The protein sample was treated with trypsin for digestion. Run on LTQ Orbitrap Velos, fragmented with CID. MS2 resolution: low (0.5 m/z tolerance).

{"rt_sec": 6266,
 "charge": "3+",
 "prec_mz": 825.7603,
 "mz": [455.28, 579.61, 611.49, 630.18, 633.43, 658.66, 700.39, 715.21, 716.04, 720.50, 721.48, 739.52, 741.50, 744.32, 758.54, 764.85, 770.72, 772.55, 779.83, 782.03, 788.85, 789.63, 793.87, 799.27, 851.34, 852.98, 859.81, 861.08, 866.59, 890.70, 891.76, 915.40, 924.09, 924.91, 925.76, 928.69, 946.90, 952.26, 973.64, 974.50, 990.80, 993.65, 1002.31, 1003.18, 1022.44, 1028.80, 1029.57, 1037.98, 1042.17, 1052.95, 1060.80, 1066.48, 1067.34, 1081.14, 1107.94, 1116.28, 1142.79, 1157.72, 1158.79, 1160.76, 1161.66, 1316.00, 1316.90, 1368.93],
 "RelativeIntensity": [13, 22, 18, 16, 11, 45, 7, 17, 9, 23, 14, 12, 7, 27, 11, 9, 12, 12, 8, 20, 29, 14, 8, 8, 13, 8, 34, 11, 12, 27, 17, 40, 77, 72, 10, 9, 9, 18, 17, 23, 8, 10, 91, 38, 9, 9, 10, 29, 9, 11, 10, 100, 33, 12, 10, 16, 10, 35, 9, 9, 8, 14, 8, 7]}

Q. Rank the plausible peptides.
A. SGTVGAGVEAAFLGTPAVAVSSYHAR
How sure: 99%

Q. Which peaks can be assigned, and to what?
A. y5 at 633.43, y6 +S at 720.50, y8 +AV at 890.70, y10 +AV at 1060.80, y11 +P at 1157.72, y11^2 at 579.61, y12^2 +T at 630.18, y13^2 +G at 658.66, y14^2 +L at 715.21, y15^2 +F at 788.85, y17^2 +AA at 859.81, y18^2 +E at 924.09, y19^2 +V at 973.64, y20^2 +G at 1002.31, y22^2 +GA at 1066.48, b9 at 758.54, b13 at 1160.76, b18^2 at 793.87, b6-18 at 455.28, b8-18 at 611.49, b9-17 at 741.50, b12-18 at 1029.57, b17^2 or y23^3 at 744.32, y8 M+1 at 891.76, y11 M+1 at 1158.79, b13 M+1 at 1161.66

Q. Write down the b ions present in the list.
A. b9, b13 and b18.